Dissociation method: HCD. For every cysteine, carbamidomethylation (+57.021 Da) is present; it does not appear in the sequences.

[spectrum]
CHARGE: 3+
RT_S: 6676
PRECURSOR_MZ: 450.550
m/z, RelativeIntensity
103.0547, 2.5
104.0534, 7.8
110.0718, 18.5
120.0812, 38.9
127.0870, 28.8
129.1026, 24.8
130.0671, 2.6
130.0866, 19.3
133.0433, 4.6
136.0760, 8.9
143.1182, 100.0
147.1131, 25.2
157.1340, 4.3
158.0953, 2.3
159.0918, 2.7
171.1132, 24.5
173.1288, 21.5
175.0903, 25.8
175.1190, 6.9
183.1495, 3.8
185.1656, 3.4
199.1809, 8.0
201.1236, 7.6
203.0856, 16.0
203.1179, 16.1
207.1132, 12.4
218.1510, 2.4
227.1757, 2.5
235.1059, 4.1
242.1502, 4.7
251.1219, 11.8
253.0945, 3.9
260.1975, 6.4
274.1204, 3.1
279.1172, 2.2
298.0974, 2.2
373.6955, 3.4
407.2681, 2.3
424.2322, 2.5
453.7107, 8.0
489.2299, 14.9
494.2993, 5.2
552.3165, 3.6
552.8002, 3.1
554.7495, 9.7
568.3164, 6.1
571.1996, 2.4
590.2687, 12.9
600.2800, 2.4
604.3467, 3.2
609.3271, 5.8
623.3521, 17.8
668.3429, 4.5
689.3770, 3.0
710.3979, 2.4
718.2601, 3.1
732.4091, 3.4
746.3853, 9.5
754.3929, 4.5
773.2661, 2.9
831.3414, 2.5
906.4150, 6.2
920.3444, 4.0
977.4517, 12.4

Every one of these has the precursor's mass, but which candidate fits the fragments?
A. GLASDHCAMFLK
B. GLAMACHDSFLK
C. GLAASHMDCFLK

GLAMACHDSFLK, labeled B. Ion types: b and y; matched: 8 for A, 15 for B and 7 for C.

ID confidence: near certain
Peak identities: {"104.0534": "immonium M", "110.0718": "immonium H", "120.0812": "immonium F", "129.1026": "y_1-H2O", "130.0866": "y_1-NH3", "133.0433": "immonium C(cam)", "143.1182": "a_2", "147.1131": "y_1", "171.1132": "b_2", "175.0903": "AM-CO internal", "203.0856": "AM internal", "207.1132": "SF-CO internal", "235.1059": "SF internal", "242.1502": "b_3", "253.0945": "HD internal", "260.1975": "y_2", "274.1204": "AMA internal", "298.0974": "CH internal", "373.6955": "y_6(2+)", "407.2681": "y_3", "453.7107": "y_7(2+)", "489.2299": "y_8(2+)", "494.2993": "y_4", "554.7495": "y_9(2+)", "590.2687": "y_10(2+)", "609.3271": "y_5", "746.3853": "y_6", "906.4150": "y_7", "977.4517": "y_8"}